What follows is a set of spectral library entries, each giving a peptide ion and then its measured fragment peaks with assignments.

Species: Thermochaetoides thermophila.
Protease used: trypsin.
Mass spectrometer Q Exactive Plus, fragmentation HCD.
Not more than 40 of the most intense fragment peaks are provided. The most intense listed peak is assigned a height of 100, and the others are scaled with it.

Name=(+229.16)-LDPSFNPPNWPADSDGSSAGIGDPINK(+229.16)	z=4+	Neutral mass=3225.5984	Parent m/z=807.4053
#mass | height | Ion
120.081 | 9 | immonium F
143.118 | 4 | 
159.091 | 8 | immonium W
173.463 | 6 | 
173.473 | 4 | 
183.149 | 10 | 
230.170 | 13 | tag ion
248.180 | 5 | 
284.123 | 6 | int. PAD
309.155 | 8 | int. NPP
350.730 | 22 | y4++
376.275 | 16 | y1+
458.280 | 31 | b2+
467.239 | 10 | 
486.182 | 5 | int. PADSD
490.318 | 40 | y2+
495.234 | 11 | int. PPNW
603.402 | 12 | y3+
624.353 | 6 | b4-H2O+
642.364 | 14 | b4+
690.843 | 5 | 
699.355 | 7 | 
699.454 | 4 | 
700.454 | 97 | y4+
761.438 | 8 | a5+
778.352 | 5 | 
785.944 | 5 | 
789.433 | 25 | b5+
815.482 | 12 | y5+
845.326 | 6 | 
872.503 | 43 | y6+
875.481 | 13 | a6+
903.476 | 100 | b6+
929.473 | 4 | 
980.414 | 4 | 
1042.607 | 11 | y8+
1131.636 | 5 | 
1211.623 | 10 | b9+
1397.700 | 6 | b10+
1398.701 | 7 | b10+ iso1
Reliability: 99%

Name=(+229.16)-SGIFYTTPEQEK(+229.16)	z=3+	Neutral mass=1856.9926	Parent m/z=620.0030
#mass | height | Ion
110.071 | 18 | 
120.081 | 19 | immonium F
136.075 | 37 | immonium Y
185.092 | 8 | 
199.107 | 17 | int. TP
227.102 | 21 | int. PE
230.170 | 31 | tag ion
247.107 | 11 | 
248.180 | 29 | 
355.160 | 9 | int. PEQ
365.238 | 8 | 
374.222 | 6 | b2+
376.275 | 49 | y1+
430.239 | 38 | y5++
440.742 | 6 | 
459.312 | 11 | a3+
463.306 | 6 | 
473.327 | 7 | 
487.307 | 53 | b3+
491.263 | 8 | 
505.317 | 37 | y2+
606.383 | 7 | a4+
616.349 | 16 | y3-NH3+
633.375 | 54 | y3+
634.376 | 100 | b4+
736.399 | 7 | 
736.648 | 7 | 
744.407 | 9 | y4-H2O+
762.418 | 29 | y4+
769.443 | 13 | a5+
797.439 | 43 | b5+
854.455 | 6 | 
859.471 | 95 | y5+
880.476 | 34 | b6-H2O+
898.487 | 30 | b6+
955.512 | 9 | 
960.512 | 6 | y6+
971.540 | 9 | a7+
981.522 | 13 | b7-H2O+
999.533 | 21 | b7+
Reliability: 99%

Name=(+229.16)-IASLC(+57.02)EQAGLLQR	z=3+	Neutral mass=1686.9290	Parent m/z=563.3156
#mass | height | Ion
102.055 | 11 | immonium E
133.043 | 39 | immonium C(cam)
175.119 | 16 | y1+
199.071 | 9 | 
230.170 | 5 | tag ion
240.097 | 11 | int. EQ-H2O
242.149 | 6 | int. LQ
258.108 | 4 | int. EQ
262.085 | 4 | int. C(+57.02)E-CO
286.150 | 9 | y2-NH3+
290.080 | 13 | int. C(+57.02)E
303.177 | 13 | y2+
342.217 | 11 | 
343.253 | 8 | b1+
384.229 | 6 | 
399.234 | 5 | y3-NH3+
414.290 | 15 | b2+
416.261 | 23 | y3+
418.138 | 6 | int. C(+57.02)EQ
483.312 | 17 | b3-H2O+
501.322 | 77 | b3+
529.345 | 11 | y4+
551.791 | 6 | 
586.366 | 100 | y5+
586.412 | 13 | a4+
596.396 | 20 | b4-H2O+
614.406 | 93 | b4+
657.403 | 84 | y6+
683.428 | 31 | 
746.443 | 11 | a5+
768.435 | 20 | y7-NH3+
774.437 | 44 | b5+
785.462 | 35 | y7+
875.485 | 6 | a6+
879.468 | 9 | 
896.495 | 5 | y8-H2O+
897.483 | 6 | y8-NH3+
903.480 | 24 | b6+
914.504 | 22 | y8+
1074.535 | 4 | y9+
Reliability: 99%

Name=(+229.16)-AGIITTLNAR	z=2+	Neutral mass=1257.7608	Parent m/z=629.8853
#mass | height | Ion
110.071 | 68 | 
120.081 | 18 | 
149.553 | 24 | 
149.561 | 21 | 
175.119 | 66 | y1+
230.170 | 100 | tag ion
248.180 | 60 | 
273.212 | 16 | a1+
301.207 | 23 | b1+
358.228 | 26 | b2+
365.238 | 21 | 
376.274 | 30 | 
433.297 | 20 | 
471.311 | 43 | b3+
512.305 | 20 | 
532.364 | 19 | 
539.301 | 17 | 
584.397 | 28 | b4+
607.874 | 38 | 
615.378 | 25 | 
615.714 | 22 | 
624.374 | 22 | 
645.450 | 20 | 
675.379 | 17 | y6+
685.448 | 24 | b5+
768.485 | 20 | b6-H2O+
784.403 | 18 | 
786.492 | 41 | b6+
788.462 | 30 | y7+
795.948 | 25 | 
805.910 | 48 | 
897.971 | 21 | 
899.575 | 16 | b7+
958.568 | 48 | y9+
1013.620 | 17 | b8+
1029.605 | 30 | 
1100.641 | 29 | 
1101.640 | 97 | 
1103.655 | 63 | 
1104.651 | 90 | 
Reliability: 99%

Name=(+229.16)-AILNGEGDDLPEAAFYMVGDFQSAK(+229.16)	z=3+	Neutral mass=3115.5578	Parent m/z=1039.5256
#mass | height | Ion
120.080 | 6 | immonium F
173.469 | 16 | 
183.149 | 6 | 
199.107 | 6 | int. PE-CO
227.102 | 24 | int. PE
230.169 | 11 | tag ion
298.139 | 31 | int. PEA
311.137 | 4 | int. FY
343.253 | 4 | 
369.176 | 17 | int. PEAA
376.275 | 22 | y1+
414.290 | 5 | b2+
447.312 | 12 | y2+
484.323 | 6 | 
527.372 | 6 | b3+
534.343 | 22 | y3+
548.775 | 6 | 
557.783 | 4 | 
614.322 | 9 | 
641.419 | 7 | b4+
662.403 | 15 | y4+
762.890 | 5 | 
809.469 | 17 | y5+
814.448 | 6 | 
827.482 | 10 | b6+
924.498 | 12 | y6+
981.518 | 52 | y7+
999.526 | 7 | b8+
1023.552 | 8 | 
1080.586 | 18 | y8+
1114.554 | 44 | b9+
1209.623 | 8 | b10-H2O+
1211.627 | 17 | y9+
1226.637 | 4 | 
1227.639 | 100 | b10+
1233.689 | 10 | 
1285.642 | 4 | 
1374.690 | 8 | y10+
1443.835 | 7 | 
1524.766 | 4 | b13+
Reliability: 99%

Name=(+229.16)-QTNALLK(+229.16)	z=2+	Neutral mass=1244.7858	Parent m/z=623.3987
#mass | height | Ion
110.071 | 17 | 
175.119 | 18 | 
185.164 | 45 | 
208.144 | 14 | 
213.159 | 74 | 
230.170 | 52 | tag ion
245.091 | 19 | 
248.180 | 18 | 
320.169 | 16 | 
326.243 | 34 | 
358.228 | 24 | b1+
376.275 | 44 | y1+
400.230 | 20 | 
433.296 | 24 | 
489.359 | 23 | y2+
534.344 | 14 | 
573.318 | 11 | b3+
574.375 | 49 | 
591.367 | 16 | 
596.326 | 30 | 
602.444 | 14 | y3+
614.286 | 62 | 
614.395 | 15 | p-H2O++
614.886 | 34 | p-NH3++
644.355 | 19 | b4+
648.387 | 46 | 
673.481 | 12 | y4+
757.439 | 24 | b5+
763.414 | 21 | 
787.523 | 13 | y5+
820.435 | 100 | 
870.523 | 19 | b6+
888.569 | 28 | y6+
919.505 | 28 | 
945.453 | 13 | 
1058.537 | 12 | 
1087.665 | 18 | 
1088.666 | 47 | 
1090.674 | 32 | 
1091.674 | 48 | 
Reliability: 99%